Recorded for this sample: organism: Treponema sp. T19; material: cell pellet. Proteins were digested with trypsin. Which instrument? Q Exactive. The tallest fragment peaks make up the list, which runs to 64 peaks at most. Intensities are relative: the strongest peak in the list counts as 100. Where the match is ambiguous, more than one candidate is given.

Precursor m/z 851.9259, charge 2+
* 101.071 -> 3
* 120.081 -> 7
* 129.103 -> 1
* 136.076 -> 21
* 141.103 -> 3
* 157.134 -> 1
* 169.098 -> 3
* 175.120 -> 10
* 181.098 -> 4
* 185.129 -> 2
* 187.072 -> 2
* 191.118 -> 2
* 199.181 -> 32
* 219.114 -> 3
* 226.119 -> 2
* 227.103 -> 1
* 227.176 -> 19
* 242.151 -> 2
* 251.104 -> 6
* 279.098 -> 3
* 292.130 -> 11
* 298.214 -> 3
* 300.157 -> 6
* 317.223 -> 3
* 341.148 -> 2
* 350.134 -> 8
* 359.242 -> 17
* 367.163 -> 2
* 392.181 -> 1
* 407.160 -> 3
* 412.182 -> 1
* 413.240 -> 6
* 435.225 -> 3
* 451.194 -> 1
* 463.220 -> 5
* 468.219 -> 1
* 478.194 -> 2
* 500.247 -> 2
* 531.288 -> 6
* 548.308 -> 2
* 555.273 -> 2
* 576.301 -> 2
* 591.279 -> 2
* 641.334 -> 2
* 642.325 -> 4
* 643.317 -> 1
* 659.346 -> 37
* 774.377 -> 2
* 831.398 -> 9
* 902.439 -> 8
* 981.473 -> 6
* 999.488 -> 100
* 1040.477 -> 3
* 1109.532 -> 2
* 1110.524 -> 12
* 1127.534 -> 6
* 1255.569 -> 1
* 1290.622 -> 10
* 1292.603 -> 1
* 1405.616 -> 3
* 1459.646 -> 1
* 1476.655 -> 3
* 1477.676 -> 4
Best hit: LIADYQPAGDQGDAIR
Est. probability: 99%
Modified residues: none | Elemental formula: C73H115N21O26 | Matched intensity: 89% | Protein match: UvrABC system protein B (uvrB, A0AA87NSV6) | Position in protein: 6-21
Matched peaks: y10 at 999.488; y6 at 659.346; a2 at 199.181; Y immonium at 136.076; b2 at 227.176; y3 at 359.242; y11-17 at 1110.524; int. YQ at 292.130; y1 at 175.120; y12 at 1290.622; y8 at 831.398; y9 at 902.439; int. ADY at 350.134; int. DY-28 at 251.104; y11 at 1127.534; int. IAD at 300.157; y5 at 531.288; y10-18 at 981.473; b4 at 413.240; int. IADY at 463.220; y6-17 at 642.325; Q immonium at 101.071; y14 at 1476.655; int. DYQ at 407.160; int. DY at 279.098; int. PA at 169.098; int. PA-28 at 141.103; b3 at 298.214; y11-18 at 1109.532; int. ADYQ at 478.194; int. IA at 185.129; int. QP at 226.119; int. AD at 187.072; y7 at 774.377; y11-18^2 at 555.273; int. PAGD at 341.148; a5 at 548.308; y6-18 at 641.334; b5 at 576.301; y10^2 at 500.247; int. IA-28 at 157.134; y14-17 at 1459.646